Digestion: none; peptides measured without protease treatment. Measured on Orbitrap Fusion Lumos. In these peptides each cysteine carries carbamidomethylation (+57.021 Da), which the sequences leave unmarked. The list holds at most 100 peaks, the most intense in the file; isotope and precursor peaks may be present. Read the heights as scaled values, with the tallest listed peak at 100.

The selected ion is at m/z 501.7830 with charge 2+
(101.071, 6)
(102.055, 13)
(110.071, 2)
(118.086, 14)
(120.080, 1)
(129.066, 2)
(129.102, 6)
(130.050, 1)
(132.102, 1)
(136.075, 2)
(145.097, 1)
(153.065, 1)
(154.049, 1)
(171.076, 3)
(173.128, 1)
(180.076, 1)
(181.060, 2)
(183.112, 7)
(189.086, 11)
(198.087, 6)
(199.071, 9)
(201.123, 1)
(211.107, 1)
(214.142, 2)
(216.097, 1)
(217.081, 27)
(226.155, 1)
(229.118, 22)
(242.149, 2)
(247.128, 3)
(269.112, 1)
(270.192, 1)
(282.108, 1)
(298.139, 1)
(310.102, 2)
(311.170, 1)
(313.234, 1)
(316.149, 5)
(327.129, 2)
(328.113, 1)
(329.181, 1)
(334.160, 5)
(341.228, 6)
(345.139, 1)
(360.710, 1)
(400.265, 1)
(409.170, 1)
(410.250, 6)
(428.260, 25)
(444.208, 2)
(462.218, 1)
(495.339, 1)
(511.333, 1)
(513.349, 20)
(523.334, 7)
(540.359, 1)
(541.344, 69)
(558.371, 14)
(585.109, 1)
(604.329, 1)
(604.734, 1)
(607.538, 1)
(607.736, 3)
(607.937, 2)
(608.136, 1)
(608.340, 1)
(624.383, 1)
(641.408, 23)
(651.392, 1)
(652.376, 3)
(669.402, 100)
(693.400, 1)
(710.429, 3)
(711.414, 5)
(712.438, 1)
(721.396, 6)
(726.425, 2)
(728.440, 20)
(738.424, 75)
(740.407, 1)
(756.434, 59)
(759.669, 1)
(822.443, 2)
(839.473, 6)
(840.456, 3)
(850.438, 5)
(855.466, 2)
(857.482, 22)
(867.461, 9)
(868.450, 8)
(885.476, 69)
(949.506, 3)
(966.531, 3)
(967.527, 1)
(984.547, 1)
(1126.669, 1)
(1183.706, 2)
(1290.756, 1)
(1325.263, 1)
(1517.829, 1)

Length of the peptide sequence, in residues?
10 amino acid residues.

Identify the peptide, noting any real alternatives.
VTARLGASEV (95%)

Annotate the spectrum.
101.071: int. GA-CO
102.055: immonium E
118.086: y1
129.066: int. GA
173.128: a2
183.112: b2-H2O
189.086: int. SE-CO
198.087: int. GAS-H2O
199.071: int. SE-H2O
201.123: b2
216.097: int. GAS
217.081: int. SE
229.118: y2-H2O
242.149: int. LGA
247.128: y2
270.192: int. RL
316.149: y3-H2O
329.181: int. LGAS
334.160: y3
341.228: int. ARL
345.139: int. GASE
400.265: a4
410.250: b4-H2O
428.260: b4
444.208: y5-H2O
462.218: y5
513.349: a5
523.334: b5-H2O
541.344: b5
641.408: a7
651.392: b7-H2O
652.376: b7-NH3
669.402: b7
728.440: a8
738.424: b8-H2O
756.434: b8
857.482: a9
867.461: b9-H2O
868.450: b9-NH3
885.476: b9

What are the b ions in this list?
b2, b4, b5, b7, b8 and b9.